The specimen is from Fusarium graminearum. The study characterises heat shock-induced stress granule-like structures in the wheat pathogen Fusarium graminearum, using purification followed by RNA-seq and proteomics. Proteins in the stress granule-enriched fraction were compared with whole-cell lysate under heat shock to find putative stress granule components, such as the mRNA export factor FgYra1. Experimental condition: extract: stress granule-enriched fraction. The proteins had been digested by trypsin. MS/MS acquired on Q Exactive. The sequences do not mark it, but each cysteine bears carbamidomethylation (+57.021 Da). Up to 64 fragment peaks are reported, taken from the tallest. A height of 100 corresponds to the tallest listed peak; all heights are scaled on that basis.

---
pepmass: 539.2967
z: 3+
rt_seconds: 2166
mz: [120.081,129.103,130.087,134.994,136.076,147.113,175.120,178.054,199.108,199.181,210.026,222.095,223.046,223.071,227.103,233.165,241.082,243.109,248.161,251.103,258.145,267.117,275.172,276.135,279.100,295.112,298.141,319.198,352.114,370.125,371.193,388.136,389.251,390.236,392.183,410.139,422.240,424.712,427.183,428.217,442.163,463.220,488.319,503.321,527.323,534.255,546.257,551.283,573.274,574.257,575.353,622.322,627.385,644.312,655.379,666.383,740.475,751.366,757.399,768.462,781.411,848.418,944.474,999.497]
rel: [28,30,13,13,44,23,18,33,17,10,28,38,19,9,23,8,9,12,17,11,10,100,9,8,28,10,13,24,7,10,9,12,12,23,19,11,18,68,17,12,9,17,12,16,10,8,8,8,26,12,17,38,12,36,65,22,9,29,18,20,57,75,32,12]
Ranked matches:
  KVAVEAGIPEAEFQK [very strong]
Elemental formula: C73H118N18O23 | Theoretical neutral mass: 1614.8617 Da | Mass error: +4.0 ppm | Explained intensity: 38% | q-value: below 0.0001 | Neutral mass: 1614.868 Da
Annotated peaks: imm. F = 120.081, y1-H2O = 129.103, y1-NH3 = 130.087, y1 = 147.113, y2-NH3 = 258.145, y2 = 275.172, internal PEA = 298.141, internal AVEA = 371.193, y3 = 422.240, y7²⁺ = 424.712, internal PEAE = 427.183, b5 = 527.323, y4-NH3 = 534.255, y4 = 551.283, y5 = 622.322, a7 = 627.385, b7 = 655.379, y6 = 751.366, b8 = 768.462, y7 = 848.418, y8-NH3 = 944.474